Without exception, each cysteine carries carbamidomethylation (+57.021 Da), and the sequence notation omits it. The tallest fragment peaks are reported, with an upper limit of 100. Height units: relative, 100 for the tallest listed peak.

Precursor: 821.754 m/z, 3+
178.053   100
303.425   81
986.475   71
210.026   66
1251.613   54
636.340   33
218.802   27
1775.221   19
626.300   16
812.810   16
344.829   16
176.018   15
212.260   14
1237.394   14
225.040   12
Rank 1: RMGQVVEADILGDEWKGYQLR (about even, 60%)
Interpreted peaks: 626.300 y10^2+; 636.340 y5; 986.475 b9; 1251.613 y10

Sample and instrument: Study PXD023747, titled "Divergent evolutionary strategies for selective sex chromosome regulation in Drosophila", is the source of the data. The sample was sourced from Drosophila virilis. Recorded for this sample: treatment: FLAG-only control pull-down; extract: anti-FLAG affinity purification, on-bead tryptic digest. Protease: trypsin. Note that the data were acquired on Q Exactive HF with HCD fragmentation.